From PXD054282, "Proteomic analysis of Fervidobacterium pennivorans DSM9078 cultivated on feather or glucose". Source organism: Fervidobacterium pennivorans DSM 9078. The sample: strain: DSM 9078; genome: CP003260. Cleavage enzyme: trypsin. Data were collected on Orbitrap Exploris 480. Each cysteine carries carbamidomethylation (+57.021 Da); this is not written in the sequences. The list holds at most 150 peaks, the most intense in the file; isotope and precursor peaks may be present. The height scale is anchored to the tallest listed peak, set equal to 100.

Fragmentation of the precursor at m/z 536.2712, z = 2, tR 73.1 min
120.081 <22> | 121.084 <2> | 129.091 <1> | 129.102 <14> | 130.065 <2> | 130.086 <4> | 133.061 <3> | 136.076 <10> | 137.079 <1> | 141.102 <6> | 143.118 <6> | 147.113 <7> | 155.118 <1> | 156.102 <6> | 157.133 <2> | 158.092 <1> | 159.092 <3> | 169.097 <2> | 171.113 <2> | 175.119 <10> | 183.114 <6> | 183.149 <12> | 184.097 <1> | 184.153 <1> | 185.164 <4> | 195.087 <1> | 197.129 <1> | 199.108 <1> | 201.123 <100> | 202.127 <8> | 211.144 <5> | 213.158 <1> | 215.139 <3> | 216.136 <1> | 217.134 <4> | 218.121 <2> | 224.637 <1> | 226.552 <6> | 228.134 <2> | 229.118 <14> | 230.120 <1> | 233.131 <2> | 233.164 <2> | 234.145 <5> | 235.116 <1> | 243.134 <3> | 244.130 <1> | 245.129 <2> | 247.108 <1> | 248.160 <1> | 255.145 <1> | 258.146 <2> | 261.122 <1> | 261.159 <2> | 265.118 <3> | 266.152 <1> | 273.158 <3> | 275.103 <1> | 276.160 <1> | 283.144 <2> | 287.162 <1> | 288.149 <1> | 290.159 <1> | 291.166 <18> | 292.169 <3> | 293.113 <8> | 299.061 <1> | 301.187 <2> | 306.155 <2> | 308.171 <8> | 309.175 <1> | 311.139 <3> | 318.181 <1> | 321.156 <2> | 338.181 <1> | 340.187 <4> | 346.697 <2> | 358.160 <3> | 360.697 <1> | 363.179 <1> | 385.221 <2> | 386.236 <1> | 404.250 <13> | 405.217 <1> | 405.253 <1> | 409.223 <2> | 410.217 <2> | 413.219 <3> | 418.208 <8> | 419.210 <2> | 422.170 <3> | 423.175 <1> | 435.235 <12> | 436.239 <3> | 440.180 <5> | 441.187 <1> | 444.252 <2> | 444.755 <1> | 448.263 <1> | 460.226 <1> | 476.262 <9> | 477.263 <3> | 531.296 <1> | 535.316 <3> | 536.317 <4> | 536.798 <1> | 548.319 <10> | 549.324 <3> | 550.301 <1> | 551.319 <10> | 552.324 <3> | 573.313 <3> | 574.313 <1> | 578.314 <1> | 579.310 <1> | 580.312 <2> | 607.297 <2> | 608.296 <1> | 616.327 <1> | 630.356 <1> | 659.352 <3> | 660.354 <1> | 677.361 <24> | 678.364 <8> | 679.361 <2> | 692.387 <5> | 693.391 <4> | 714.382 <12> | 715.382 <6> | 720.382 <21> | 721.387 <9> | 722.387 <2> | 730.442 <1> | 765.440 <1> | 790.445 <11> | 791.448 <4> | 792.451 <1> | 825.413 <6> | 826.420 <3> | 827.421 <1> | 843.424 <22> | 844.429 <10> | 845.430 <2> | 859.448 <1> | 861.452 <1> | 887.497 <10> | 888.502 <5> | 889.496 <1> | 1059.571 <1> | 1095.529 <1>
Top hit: DIEYFLGSK
Confidence: confident
Chemical formula: C50H74N10O16 | Calculated mass: 1070.5284 Da | Cleavages seen: 7 of 8 | Source protein: GTPase Era (era, H9UA40) | Organism: Fervidobacterium pennivorans | Observed mass: 1070.528 Da
Assignments:
y1: 147.113
y2: 234.145
y3: 291.166
y4: 404.250
y5: 551.319
y5²⁺: 276.160
y6: 714.382
y7: 843.424
b2: 229.118
b3: 358.160
y1-H2O: 129.102
y1-NH3: 130.086
y2-H2O: 216.136
y3-H2O: 273.158
y4-H2O: 386.236
y7-H2O: 825.413
a2: 201.123
internal IE-CO: 215.139
internal FL-CO: 233.164
internal IE: 243.134
internal LGS: 258.146
internal FL: 261.159
internal EY-CO: 265.118
internal EY-H2O: 275.103
internal YF-CO: 283.144
internal EY: 293.113
internal YF: 311.139
internal FLG: 318.181
internal EYF-H2O: 422.170
internal EYF: 440.180
Imm-F: 120.081
Imm-Y: 136.076
Imm-F iso1: 121.084
Imm-Y iso1: 137.079
a2 iso1: 202.127
b2 iso1: 230.120
y3 iso1: 292.169
y4 iso1: 405.253
internal EYF-H2O iso1: 423.175
internal EYF iso1: 441.187
y5 iso1: 552.324
y6 iso1: 715.382
y7-H2O iso1: 826.420
y7-H2O iso2: 827.421
y7 iso1: 844.429
y7 iso2: 845.430
Probably co-isolated: IGHPAPFPIELPYR/3 at m/z 536.30, with b2 171.113, y1 175.119, b3 308.171, y2 338.181, y3 435.235, b5 476.262, y4 548.319, b6 573.313, y5 677.361, b7 720.382, y6 790.445, y7 887.497